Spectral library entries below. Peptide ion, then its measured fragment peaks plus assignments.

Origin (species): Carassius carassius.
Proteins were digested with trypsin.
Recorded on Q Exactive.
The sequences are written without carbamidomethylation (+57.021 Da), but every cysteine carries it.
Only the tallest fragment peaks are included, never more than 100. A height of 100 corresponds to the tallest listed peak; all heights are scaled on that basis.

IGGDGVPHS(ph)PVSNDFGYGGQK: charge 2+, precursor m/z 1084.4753
mz[162.614]=3,
mz[162.665]=1,
mz[166.061]=1,
mz[173.060]=1,
mz[235.118]=16 int. PH,
mz[304.141]=2,
mz[332.193]=2 y3,
mz[340.164]=2,
mz[358.170]=3,
mz[368.154]=2,
mz[386.166]=9,
mz[388.994]=2,
mz[389.214]=10 y4,
mz[402.117]=5 int. PHS(ph),
mz[418.823]=3,
mz[471.256]=8 a6,
mz[499.250]=7 b6,
mz[546.996]=2,
mz[552.275]=2 y5,
mz[598.239]=2 int. PHS(ph)PV,
mz[609.301]=7 y6,
mz[650.429]=6,
mz[733.369]=8 b8,
mz[756.367]=20 y7,
mz[786.860]=1,
mz[795.878]=2,
mz[802.378]=13 b9-H3PO4,
mz[826.356]=3 y15-H2O++,
mz[835.855]=2,
mz[864.412]=6 y17-H3PO4++,
mz[871.390]=4 y8,
mz[914.372]=4,
mz[945.437]=2,
mz[984.411]=2,
mz[985.429]=8 y9,
mz[1035.487]=10 p-H3PO4++,
mz[1044.989]=3,
mz[1072.467]=14 y10,
mz[1268.591]=26 y12,
mz[1337.608]=25 y13-H3PO4,
mz[1571.080]=3,
mz[1571.729]=35 y15-H3PO4,
mz[1669.703]=100 y15,
mz[1825.810]=8 y17,
mz[2051.946]=23,
mz[2069.966]=96,
mz[2149.917]=14,
mz[2167.949]=100 p
How sure: 0.99

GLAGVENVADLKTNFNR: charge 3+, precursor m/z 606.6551
mz[157.098]=2 int. GV,
mz[157.134]=2,
mz[159.092]=2,
mz[162.443]=2,
mz[162.491]=4,
mz[162.543]=2,
mz[166.766]=1,
mz[167.056]=2,
mz[169.133]=4,
mz[171.113]=32 b2,
mz[175.119]=9 y1,
mz[177.102]=2,
mz[182.591]=1,
mz[183.113]=3,
mz[186.045]=2,
mz[186.123]=4,
mz[197.129]=8,
mz[197.165]=3,
mz[201.123]=2 int. VE-CO,
mz[221.085]=2,
mz[225.042]=4,
mz[225.160]=2,
mz[226.083]=3 int. EN-H2O,
mz[226.120]=3,
mz[228.133]=4 int. AGV,
mz[229.118]=4 int. VE,
mz[237.133]=2,
mz[239.094]=14,
mz[242.150]=4 b3,
mz[244.093]=5 int. EN,
mz[254.149]=2,
mz[262.140]=5,
mz[284.162]=2,
mz[294.143]=2,
mz[296.197]=4,
mz[297.155]=4,
mz[299.062]=3,
mz[299.172]=4 b4,
mz[301.143]=2,
mz[313.113]=2,
mz[325.151]=3 int. VEN-H2O,
mz[329.193]=3,
mz[343.161]=5 int. VEN,
mz[357.177]=2 int. AGVE,
mz[370.245]=6,
mz[400.180]=4 int. GVEN,
mz[409.185]=5,
mz[418.649]=3,
mz[426.200]=3,
mz[436.228]=4 y3,
mz[437.755]=2 y7-H2O++,
mz[438.245]=3 y7-NH3++,
mz[446.757]=3 y7++,
mz[471.221]=3,
mz[496.741]=3,
mz[504.267]=10 y8++,
mz[529.235]=3,
mz[550.272]=6 y4,
mz[551.282]=2,
mz[567.709]=3,
mz[579.286]=3,
mz[594.806]=3,
mz[595.297]=4,
mz[600.279]=3,
mz[610.294]=3,
mz[619.302]=4,
mz[649.939]=9,
mz[651.319]=60 y5,
mz[658.338]=5,
mz[693.326]=31,
mz[711.362]=4,
mz[747.388]=4,
mz[760.349]=6,
mz[779.414]=43 y6,
mz[780.899]=6,
mz[792.398]=22,
mz[816.421]=5,
mz[816.881]=5,
mz[892.500]=45 y7,
mz[974.478]=4,
mz[992.467]=12,
mz[1007.525]=37 y8,
mz[1009.591]=4,
mz[1078.564]=100 y9,
mz[1177.621]=23 y10,
mz[1291.681]=34 y11,
mz[1386.674]=7,
mz[1402.718]=40 y12-H2O,
mz[1420.725]=61 y12,
mz[1576.808]=65 y14,
mz[1647.850]=60 y15
How sure: 0.99

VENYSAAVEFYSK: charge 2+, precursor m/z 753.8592
mz[157.773]=6,
mz[162.544]=14,
mz[164.911]=7,
mz[175.119]=13,
mz[176.643]=8,
mz[201.123]=17 a2,
mz[229.118]=63 b2,
mz[246.444]=10,
mz[250.118]=8,
mz[259.484]=9,
mz[277.314]=9,
mz[301.441]=10,
mz[343.161]=19 b3,
mz[360.955]=10,
mz[389.030]=13,
mz[397.208]=16 y3,
mz[418.715]=18,
mz[418.760]=16,
mz[420.766]=13,
mz[478.231]=14,
mz[544.279]=18 y4,
mz[546.900]=19,
mz[560.583]=16,
mz[673.322]=31 y5,
mz[744.415]=20,
mz[843.423]=22 y7,
mz[898.427]=32,
mz[914.476]=27 y8,
mz[1001.496]=100 y9,
mz[1164.555]=67 y10,
mz[1278.580]=39
How sure: 0.99